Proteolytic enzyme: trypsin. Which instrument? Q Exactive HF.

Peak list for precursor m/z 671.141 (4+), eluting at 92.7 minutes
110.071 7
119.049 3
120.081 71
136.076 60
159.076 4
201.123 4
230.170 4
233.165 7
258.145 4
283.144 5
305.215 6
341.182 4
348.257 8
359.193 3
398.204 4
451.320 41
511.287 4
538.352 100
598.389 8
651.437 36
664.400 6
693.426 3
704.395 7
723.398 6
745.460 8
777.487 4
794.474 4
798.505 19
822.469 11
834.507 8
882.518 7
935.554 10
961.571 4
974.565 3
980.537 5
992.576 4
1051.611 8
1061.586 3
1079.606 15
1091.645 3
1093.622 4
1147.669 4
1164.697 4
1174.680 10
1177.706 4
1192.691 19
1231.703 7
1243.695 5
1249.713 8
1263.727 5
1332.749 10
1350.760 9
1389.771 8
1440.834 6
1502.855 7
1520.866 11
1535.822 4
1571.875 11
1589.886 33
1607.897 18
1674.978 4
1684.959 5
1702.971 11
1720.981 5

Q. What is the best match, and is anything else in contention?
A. (tmtpro)-TGVTGPYVLGTGLSLYFLSK(tmtpro)
Estimated probability: 0.99

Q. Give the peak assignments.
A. 120.081 is immonium F | 136.076 is immonium Y | 159.076 is int TG | 201.123 is int VT | 258.145 is int GVT | 305.215 is whole tag | 359.193 is int TGLS | 451.320 is y(1) | 538.352 is y(2) | 651.437 is y(3) | 798.505 is y(4) | 961.571 is y(5) | 980.537 is b(7) | 1051.611 is a(8) | 1061.586 is b(8)-H2O | 1079.606 is b(8) | 1164.697 is a(9) | 1174.680 is b(9)-H2O | 1192.691 is b(9) | 1231.703 is b(10)-H2O | 1249.713 is b(10) | 1332.749 is b(11)-H2O | 1350.760 is b(11) | 1389.771 is b(12)-H2O | 1502.855 is b(13)-H2O | 1520.866 is b(13) | 1589.886 is b(14)-H2O | 1607.897 is b(14) | 1702.971 is b(15)-H2O | 1720.981 is b(15)